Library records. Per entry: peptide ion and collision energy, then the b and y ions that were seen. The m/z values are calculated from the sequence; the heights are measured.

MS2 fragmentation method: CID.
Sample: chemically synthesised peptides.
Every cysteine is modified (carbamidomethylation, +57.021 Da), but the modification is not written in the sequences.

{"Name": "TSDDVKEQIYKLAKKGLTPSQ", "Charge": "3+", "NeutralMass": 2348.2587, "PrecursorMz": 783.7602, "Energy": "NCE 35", "msms": [[234.108, 1, "y2"], [304.114, 1, "b3"], [331.161, 16, "y3"], [388.177, 1, "b7++"], [419.141, 10, "b4"], [432.209, 4, "y4"], [452.206, 1, "b8++"], [465.274, 1, "y9++"], [518.209, 8, "b5"], [521.816, 4, "y10++"], [545.293, 1, "y5"], [585.864, 5, "y11++"], [602.314, 4, "y6"], [646.304, 8, "b6"], [654.328, 20, "b11++"], [667.396, 5, "y12++"], [723.938, 7, "y13++"], [730.409, 20, "y7"], [746.388, 13, "b13++"], [775.347, 19, "b7"], [810.436, 38, "b14++"], [852.488, 22, "y15++"], [858.504, 14, "y8"], [874.483, 13, "b15++"], [902.994, 11, "b16++"], [903.405, 11, "b8"], [916.536, 42, "y16++"], [929.541, 18, "y9"], [959.536, 33, "b17++"], [966.070, 30, "y17++"], [1010.060, 100, "b18++"], [1016.490, 12, "b9"], [1023.583, 15, "y18++"], [1042.625, 18, "y10"], [1058.586, 5, "b19++"], [1081.097, 15, "y19++"], [1102.102, 30, "b20++"], [1124.613, 2, "y20++"], [1170.720, 4, "y11"], [1179.553, 12, "b10"], [1307.648, 6, "b11"], [1333.784, 3, "y12"], [1420.732, 5, "b12"], [1446.868, 1, "y13"], [1491.769, 2, "b13"], [1574.927, 1, "y14"], [1619.864, 1, "b14"], [1832.064, 1, "y16"]]}

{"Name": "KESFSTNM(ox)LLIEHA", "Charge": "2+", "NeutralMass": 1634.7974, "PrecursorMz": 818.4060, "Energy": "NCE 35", "msms": [[227.114, 1, "y2"], [258.145, 3, "b2"], [345.177, 3, "b3"], [356.156, 17, "y3"], [469.241, 24, "y4"], [471.205, 1, "b8++"], [492.245, 7, "b4"], [529.271, 1, "y9++"], [579.277, 4, "b5"], [582.325, 16, "y5"], [584.289, 2, "b10++"], [646.321, 2, "y11++"], [680.325, 5, "b6"], [689.837, 4, "y12++"], [695.409, 8, "y6"], [705.353, 5, "b12++"], [754.359, 14, "y13++"], [773.882, 100, "b13++"], [794.368, 6, "b7"], [842.444, 6, "y7"], [941.403, 3, "b8"], [956.487, 11, "y8"], [1054.487, 10, "b9"], [1057.535, 12, "y9"], [1144.567, 26, "y10"], [1167.571, 27, "b10"], [1280.656, 43, "b11"], [1291.635, 7, "y11"], [1378.667, 26, "y12"], [1409.698, 51, "b12"], [1507.710, 13, "y13"]]}

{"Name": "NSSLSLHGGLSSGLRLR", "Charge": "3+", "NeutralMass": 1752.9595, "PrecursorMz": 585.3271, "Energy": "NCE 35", "msms": [[175.119, 2, "y1"], [202.082, 6, "b2"], [279.198, 1, "y4++"], [288.203, 5, "y2"], [289.114, 2, "b3"], [307.708, 1, "y5++"], [351.224, 1, "y6++"], [370.190, 2, "b7++"], [398.701, 2, "b8++"], [402.198, 3, "b4"], [427.212, 9, "b9++"], [444.304, 6, "y3"], [451.283, 7, "y8++"], [479.793, 7, "y9++"], [483.754, 9, "b10++"], [489.230, 13, "b5"], [508.304, 56, "y10++"], [557.388, 19, "y4"], [576.833, 100, "y11++"], [599.297, 5, "b13++"], [602.314, 4, "b6"], [614.410, 3, "y5"], [633.375, 20, "y12++"], [655.839, 4, "b14++"], [676.891, 97, "y13++"], [701.442, 2, "y6"], [733.434, 64, "y14++"], [733.889, 64, "b15++"], [739.373, 11, "b7"], [776.950, 84, "y15++"], [788.474, 4, "y7"], [790.431, 13, "b16++"], [796.395, 4, "b8"], [820.466, 17, "y16++"], [853.416, 3, "b9"], [901.558, 1, "y8"], [958.579, 6, "y9"], [966.500, 2, "b10"], [1053.532, 1, "b11"], [1140.564, 1, "b12"], [1197.586, 1, "b13"], [1310.670, 1, "b14"]]}

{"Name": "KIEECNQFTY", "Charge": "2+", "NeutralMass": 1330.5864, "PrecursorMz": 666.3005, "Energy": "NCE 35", "msms": [[242.186, 1, "b2"], [283.129, 16, "y2"], [371.229, 7, "b3"], [430.197, 7, "y3"], [500.271, 6, "b4"], [525.240, 7, "b8++"], [558.256, 7, "y4"], [575.763, 100, "b9++"], [660.302, 2, "b5"], [672.299, 1, "y5"], [774.345, 7, "b6"], [832.329, 5, "y6"], [902.404, 17, "b7"], [961.372, 8, "y7"], [1049.472, 35, "b8"], [1090.415, 2, "y8"], [1150.520, 16, "b9"], [1203.499, 3, "y9"]]}

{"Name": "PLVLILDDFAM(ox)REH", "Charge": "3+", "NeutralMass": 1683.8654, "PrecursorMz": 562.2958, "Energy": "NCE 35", "msms": [[211.144, 12, "b2"], [294.632, 1, "y4++"], [310.213, 6, "b3"], [330.150, 1, "y5++"], [423.297, 6, "b4"], [441.220, 3, "y3"], [461.198, 18, "y7++"], [536.381, 8, "b5"], [575.253, 12, "y9++"], [588.256, 1, "y4"], [631.795, 25, "y10++"], [649.465, 7, "b6"], [659.293, 2, "y5"], [688.337, 46, "y11++"], [737.872, 100, "y12++"], [764.492, 4, "b7"], [794.414, 13, "y13++"], [879.519, 7, "b8"], [1036.415, 4, "y8"], [1149.499, 1, "y9"], [1262.583, 1, "y10"]]}

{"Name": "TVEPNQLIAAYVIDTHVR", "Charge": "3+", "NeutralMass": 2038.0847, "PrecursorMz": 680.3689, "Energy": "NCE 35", "msms": [[201.123, 3, "b2"], [206.127, 1, "y3++"], [256.651, 1, "y4++"], [274.187, 1, "y2"], [314.164, 1, "y5++"], [330.166, 4, "b3"], [370.706, 1, "y6++"], [411.246, 1, "y3"], [420.240, 1, "y7++"], [427.219, 1, "b4"], [501.772, 1, "y8++"], [512.294, 1, "y4"], [537.291, 1, "y9++"], [572.809, 3, "y10++"], [627.321, 1, "y5"], [629.351, 4, "y11++"], [669.320, 1, "b6"], [685.893, 2, "y12++"], [740.405, 1, "y6"], [782.404, 1, "b7"], [806.944, 1, "y14++"], [839.473, 1, "y7"], [855.470, 79, "y15++"], [895.488, 1, "b8"], [919.992, 100, "y16++"], [932.994, 1, "b17++"], [966.525, 1, "b9"], [969.526, 1, "y17++"], [1002.537, 1, "y8"], [1037.563, 1, "b10"], [1073.574, 1, "y9"], [1144.611, 1, "y10"], [1200.626, 1, "b11"], [1370.779, 1, "y12"], [1527.805, 1, "b14"]]}

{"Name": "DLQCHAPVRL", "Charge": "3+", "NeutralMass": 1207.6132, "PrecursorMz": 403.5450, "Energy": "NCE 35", "msms": [[132.102, 2, "y1"], [194.139, 1, "y3++"], [229.118, 14, "b2"], [242.666, 3, "y4++"], [278.184, 2, "y5++"], [288.203, 1, "y2"], [327.637, 7, "b5++"], [346.714, 10, "y6++"], [357.177, 3, "b3"], [363.155, 4, "b6++"], [387.271, 2, "y3"], [426.729, 41, "y7++"], [461.216, 1, "b8++"], [484.324, 10, "y4"], [490.758, 100, "y8++"], [517.208, 1, "b4"], [539.267, 2, "b9++"], [547.300, 2, "y9++"], [555.361, 2, "y5"], [654.266, 1, "b5"], [692.420, 1, "y6"], [725.304, 1, "b6"], [822.356, 1, "b7"]]}

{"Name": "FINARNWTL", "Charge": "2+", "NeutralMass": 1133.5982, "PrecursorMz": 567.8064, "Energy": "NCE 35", "msms": [[233.150, 52, "y2"], [261.160, 19, "b2"], [345.190, 1, "y5++"], [375.203, 8, "b3"], [380.709, 1, "y6++"], [419.229, 4, "y3"], [437.730, 20, "y7++"], [446.240, 7, "b4"], [451.735, 6, "b7++"], [494.272, 17, "y8++"], [502.259, 100, "b8++"], [533.272, 4, "y4"], [602.341, 12, "b5"], [689.373, 9, "y5"], [716.384, 7, "b6"], [760.410, 14, "y6"], [874.453, 83, "y7"], [902.463, 40, "b7"], [987.537, 3, "y8"], [1003.511, 11, "b8"]]}